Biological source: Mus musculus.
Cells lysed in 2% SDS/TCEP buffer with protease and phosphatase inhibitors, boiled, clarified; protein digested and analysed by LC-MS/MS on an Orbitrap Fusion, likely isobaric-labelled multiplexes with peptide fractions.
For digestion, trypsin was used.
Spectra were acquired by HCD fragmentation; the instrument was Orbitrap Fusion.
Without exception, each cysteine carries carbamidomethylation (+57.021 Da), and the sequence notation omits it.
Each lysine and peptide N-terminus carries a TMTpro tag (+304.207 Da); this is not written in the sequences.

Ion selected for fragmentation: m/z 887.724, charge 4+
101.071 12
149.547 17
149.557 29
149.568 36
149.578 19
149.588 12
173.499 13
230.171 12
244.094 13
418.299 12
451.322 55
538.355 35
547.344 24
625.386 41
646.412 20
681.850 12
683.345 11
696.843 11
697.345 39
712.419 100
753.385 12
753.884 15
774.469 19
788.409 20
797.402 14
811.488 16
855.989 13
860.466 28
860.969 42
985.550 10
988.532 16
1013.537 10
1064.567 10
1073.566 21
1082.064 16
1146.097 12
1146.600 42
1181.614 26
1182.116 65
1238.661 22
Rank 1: IEVQDSSGGTTALRPSASTQALSSSVSSSK with an M+1 precursor (moderate) or IEVQDSSGGTTALRPSASTQ[+0.9840]ALSSSVSSSK (very low)
From protein: DNA damage-binding protein 1 (Ddb1, Q3U1J4)
Residues: 740-769
Measured neutral mass: 3546.867 Da (M+1 peak)
Peaks accounted for (best match): y1 (451.322), y2 (538.355), y3 (625.386), y4 (712.419), y5 (811.488), y7 (985.550), b1 (418.299), b2 (547.344), b3 (646.412), b4 (774.469), b14++ (860.466), b19++ (1082.064), b20++ (1146.097), b21++ (1181.614), int(QD) (244.094), immonium Q (101.071), b14++ M+1 (860.969), b20++ M+1 (1146.600), b21++ M+1 (1182.116)